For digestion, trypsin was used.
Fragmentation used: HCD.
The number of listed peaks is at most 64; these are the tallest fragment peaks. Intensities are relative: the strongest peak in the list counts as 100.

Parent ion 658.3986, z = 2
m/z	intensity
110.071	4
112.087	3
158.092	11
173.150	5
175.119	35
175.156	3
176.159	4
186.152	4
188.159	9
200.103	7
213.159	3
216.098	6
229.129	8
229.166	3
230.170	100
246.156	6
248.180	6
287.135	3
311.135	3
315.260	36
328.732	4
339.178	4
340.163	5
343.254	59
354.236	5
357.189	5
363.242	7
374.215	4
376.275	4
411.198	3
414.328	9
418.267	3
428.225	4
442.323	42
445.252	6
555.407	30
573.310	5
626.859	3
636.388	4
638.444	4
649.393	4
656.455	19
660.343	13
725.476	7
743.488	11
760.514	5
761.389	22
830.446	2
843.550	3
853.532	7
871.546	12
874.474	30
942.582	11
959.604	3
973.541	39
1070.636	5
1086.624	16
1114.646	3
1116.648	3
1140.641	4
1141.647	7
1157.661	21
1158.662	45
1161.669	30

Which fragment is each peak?
175.119  y1
246.156  y2
374.215  y3
445.252  y4
573.310  y5
660.343  y6
761.389  y7
874.474  y8
973.541  y9
343.254  b1
442.323  b2
555.407  b3
656.455  b4
743.488  b5
871.546  b6
942.582  b7
1070.636  b8
158.092  y1-NH3
229.129  y2-NH3
357.189  y3-NH3
428.225  y4-NH3
638.444  b4-H2O
725.476  b5-H2O
853.532  b6-H2O
315.260  a1
414.328  a2
843.550  a6
649.393  p-H2O++
200.103  internal QA
213.159  internal VL
216.098  internal SQ
287.135  internal SQA
112.087  Imm-R-NH3
230.170  cleaved tag

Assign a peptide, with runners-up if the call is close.
#1 [TMT6plex]-LVLTSQAQAR, probability 99%

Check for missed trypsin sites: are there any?
No.

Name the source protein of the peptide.
E1A binding protein p400 (Ep400, F6R9G0, Mus musculus), residues 250 to 259.

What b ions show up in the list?
b1, b2, b3, b4, b5, b6, b7 and b8.